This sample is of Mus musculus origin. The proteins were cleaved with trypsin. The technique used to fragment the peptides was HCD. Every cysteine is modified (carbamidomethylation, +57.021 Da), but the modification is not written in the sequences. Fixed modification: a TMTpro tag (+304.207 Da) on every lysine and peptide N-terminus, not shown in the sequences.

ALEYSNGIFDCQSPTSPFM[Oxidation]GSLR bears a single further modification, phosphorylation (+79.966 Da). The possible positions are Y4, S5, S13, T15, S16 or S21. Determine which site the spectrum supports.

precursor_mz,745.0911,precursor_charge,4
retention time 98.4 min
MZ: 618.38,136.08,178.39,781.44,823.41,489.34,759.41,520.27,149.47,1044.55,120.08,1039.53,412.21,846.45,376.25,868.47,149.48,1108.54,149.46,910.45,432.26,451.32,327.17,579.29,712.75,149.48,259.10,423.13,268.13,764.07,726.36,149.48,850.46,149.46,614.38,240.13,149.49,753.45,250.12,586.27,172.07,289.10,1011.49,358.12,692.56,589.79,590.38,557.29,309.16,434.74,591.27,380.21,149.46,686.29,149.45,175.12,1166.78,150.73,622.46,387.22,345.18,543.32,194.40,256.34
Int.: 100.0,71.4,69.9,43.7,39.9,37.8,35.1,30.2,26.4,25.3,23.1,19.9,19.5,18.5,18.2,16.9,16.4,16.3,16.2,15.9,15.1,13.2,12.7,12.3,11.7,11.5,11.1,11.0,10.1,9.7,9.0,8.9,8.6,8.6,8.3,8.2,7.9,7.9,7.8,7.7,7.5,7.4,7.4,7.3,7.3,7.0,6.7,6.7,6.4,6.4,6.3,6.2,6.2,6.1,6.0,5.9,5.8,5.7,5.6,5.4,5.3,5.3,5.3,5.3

Position of the modification: S13. Written out: ALEYSNGIFDCQS[Phospho]PTSPFM[Oxidation]GSLR. The observation of y_9 at 1011.49 and y_10 at 1108.54 is consistent with S13 and inconsistent with T15. There is a fit between y_8 at 910.45, y_9 at 1011.49 and y_10 at 1108.54 and S13, and none between y_8 at 910.45, y_9 at 1011.49 and y_10 at 1108.54 and S16. Looking at b_5 at 868.47 and b_7 at 1039.53, the match is with S13, not with S5.

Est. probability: 99%
Interpreted peaks: 175.12 is y_1, 432.26 is y_4, 579.29 is y_5, 726.36 is y_6, 823.41 is y_7, 412.21 is y_7²⁺, 910.45 is y_8, 1011.49 is y_9, 1108.54 is y_10, 376.25 is b_1, 489.34 is b_2, 618.38 is b_3, 781.44 is b_4, 868.47 is b_5, 1039.53 is b_7, 759.41 is y_7-CH4SO, 380.21 is y_7-CH4SO²⁺, 846.45 is y_8-CH4SO, 1044.55 is y_10-CH4SO, 850.46 is b_5-H2O, 590.38 is a_3, 753.45 is a_4, 172.07 is int. NG, 259.10 is int. SNG, 289.10 is int. CQ, 423.13 is int. FDC, 120.08 is immonium F, 136.08 is immonium Y